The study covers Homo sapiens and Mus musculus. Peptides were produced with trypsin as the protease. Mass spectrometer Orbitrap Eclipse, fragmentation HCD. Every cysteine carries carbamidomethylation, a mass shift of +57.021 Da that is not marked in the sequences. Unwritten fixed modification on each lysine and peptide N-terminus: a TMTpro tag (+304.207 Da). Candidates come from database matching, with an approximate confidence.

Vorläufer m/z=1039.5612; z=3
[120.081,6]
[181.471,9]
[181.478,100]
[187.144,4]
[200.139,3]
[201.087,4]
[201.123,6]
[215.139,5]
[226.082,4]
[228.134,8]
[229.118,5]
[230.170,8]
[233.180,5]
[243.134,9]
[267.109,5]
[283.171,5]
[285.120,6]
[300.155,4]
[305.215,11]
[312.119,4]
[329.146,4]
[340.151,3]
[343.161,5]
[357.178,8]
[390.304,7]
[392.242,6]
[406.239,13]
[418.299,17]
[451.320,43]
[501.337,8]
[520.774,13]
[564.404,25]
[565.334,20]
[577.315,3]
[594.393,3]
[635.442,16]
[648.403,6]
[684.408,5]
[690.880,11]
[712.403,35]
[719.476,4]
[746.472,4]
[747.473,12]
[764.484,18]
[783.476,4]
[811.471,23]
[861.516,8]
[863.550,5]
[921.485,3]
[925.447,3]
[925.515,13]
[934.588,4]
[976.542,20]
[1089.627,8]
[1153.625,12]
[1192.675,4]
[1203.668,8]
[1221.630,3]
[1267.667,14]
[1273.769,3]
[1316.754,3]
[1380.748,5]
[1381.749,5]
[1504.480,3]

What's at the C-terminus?
K, lysine.

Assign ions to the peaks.
y1 (451.320) | b3 (712.403) | y2 (564.404) | b4 (811.471) | b6-CH4SO (976.542) | b2 (565.334) | y4 (764.484) | b1 (418.299) | y3 (635.442) | b8 (1267.667) | b5 (925.515) | b7 (1153.625) | b4-CH4SO (747.473) | whole tag (305.215) | internal-LE (243.134) | b8-CH4SO (1203.668) | b5-CH4SO (861.516) | internal-NLE (357.178) | internal-IN (228.134) | b7-CH4SO (1089.627) | b2-CH4SO (501.337) | a1 (390.304) | internal-DI-CO (201.123) | immonium F (120.081) | b3-CH4SO (648.403) | y5 (863.550) | internal-TL (215.139) | a3 (684.408) | internal-DI (229.118) | internal-NDI (343.161) | b9 13C (1381.749) | b9 (1380.748) | internal-EA (201.087) | internal-VND (329.146) | a4 (783.476) | y4-H2O (746.472) | y6 (934.588) | internal-EAV (300.155) | internal-TL-CO (187.144) | y8 (1192.675) | b9-CH4SO (1316.754) | internal-IN-CO (200.139)

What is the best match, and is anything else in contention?
LM(ox)FVNDINLENSTLEEAVEALK
How sure: firm
Could also be: n/a

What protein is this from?
Multiple PDZ domain protein (Mpdz, Q8VBX6, Mus musculus), residues 744 to 765.

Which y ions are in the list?
y1, y2, y3, y4, y5, y6 and y8.